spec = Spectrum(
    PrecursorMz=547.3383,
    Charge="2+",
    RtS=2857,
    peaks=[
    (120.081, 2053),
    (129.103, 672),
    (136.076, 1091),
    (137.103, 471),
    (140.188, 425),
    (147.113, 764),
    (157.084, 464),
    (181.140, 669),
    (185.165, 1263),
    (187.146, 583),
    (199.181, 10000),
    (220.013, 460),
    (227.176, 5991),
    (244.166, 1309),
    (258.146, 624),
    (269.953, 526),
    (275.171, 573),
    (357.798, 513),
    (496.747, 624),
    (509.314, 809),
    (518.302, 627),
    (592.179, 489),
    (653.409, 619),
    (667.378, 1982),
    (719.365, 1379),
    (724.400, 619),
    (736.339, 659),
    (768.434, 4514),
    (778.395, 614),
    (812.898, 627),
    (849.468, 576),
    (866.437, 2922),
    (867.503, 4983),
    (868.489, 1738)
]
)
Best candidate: LIVTGTSIQR(+6) (near certain, 99%)
Molecular formula: C41[13C]6H86N14O15; Calculated monoisotopic mass: 1092.6598 Da; Precursor mass error: +2.0 ppm; Share of listed intensity explained: 57%; Bond coverage: 5 of 9; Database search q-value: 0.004; Protein: WD repeat-containing protein 70 (WDR70, Q9NW82); Position in protein: 437-446; Precursor neutral mass: 1092.662 Da; Stretches of unproven order: G5-T6, S7-Q9
What each peak is: 181.140 is y1, 509.314 is y4, 667.378 is y6, 768.434 is y7, 867.503 is y8, 227.176 is b2, 199.181 is a2, 258.146 is VTG internal

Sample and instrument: Origin (species): Homo sapiens. Conditions of this sample: strain: MKN-45; material: cells; health: stomach cancer; fraction: fraction 7. The proteins were cleaved with trypsin. Fragmentation was carried out by HCD, with Q Exactive as the instrument.